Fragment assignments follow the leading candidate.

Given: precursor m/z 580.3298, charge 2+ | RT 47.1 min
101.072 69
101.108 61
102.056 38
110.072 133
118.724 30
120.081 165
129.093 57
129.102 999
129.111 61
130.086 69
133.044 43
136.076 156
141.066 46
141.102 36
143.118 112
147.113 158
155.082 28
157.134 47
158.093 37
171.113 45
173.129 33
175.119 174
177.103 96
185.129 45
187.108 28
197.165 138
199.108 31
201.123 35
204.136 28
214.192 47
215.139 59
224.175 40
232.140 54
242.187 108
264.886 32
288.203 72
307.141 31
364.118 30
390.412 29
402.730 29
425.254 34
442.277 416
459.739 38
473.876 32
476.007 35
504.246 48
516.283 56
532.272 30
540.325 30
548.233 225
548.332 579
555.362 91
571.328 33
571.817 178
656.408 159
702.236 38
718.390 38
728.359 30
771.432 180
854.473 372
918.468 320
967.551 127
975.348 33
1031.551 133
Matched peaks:
175.119,y1
232.140,y2
442.277,y4
555.362,y5
656.408,y6
771.432,y7
918.468,y8
459.739,y8^2
1031.551,y9
516.283,y9^2
242.187,b2
504.246,b4
718.390,b6
158.093,y1-NH3
425.254,y4-NH3
854.473,y8-CH4SO
967.551,y9-CH4SO
224.175,b2-H2O
101.108,a1
214.192,a2
548.332,precursor-CH4SO^2
571.328,precursor-H2O^2
571.817,precursor-NH3^2
364.118,internal-M(+15.99)DT
Suggested sequence: KIM(+15.99)DTIPLGR [high]
Modified residues: oxidation on M3 | Elemental formula: C50H90N14O15S | Theoretical neutral mass: 1158.6431 Da | Share of listed intensity explained: 49% | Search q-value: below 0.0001 | Taxon: Marchantia polymorpha | Stretches of unproven order: P7-L8

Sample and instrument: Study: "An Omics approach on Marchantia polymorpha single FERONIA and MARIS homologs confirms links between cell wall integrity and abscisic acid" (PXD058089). Species: Marchantia polymorpha. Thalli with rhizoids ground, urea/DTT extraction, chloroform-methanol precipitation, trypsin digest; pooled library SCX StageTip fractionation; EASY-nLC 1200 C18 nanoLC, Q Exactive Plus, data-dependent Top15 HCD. Recorded for this sample: run type: fraction series; material: thallus with rhizoids; pooled conditions: Tak-1, Tak-2, Mpfer-1, Mpmri-1; extract: strong cation exchange fractionation; fraction: SCX fraction 8. Digested with trypsin. MS instrument: Q Exactive Plus | fragmentation: HCD.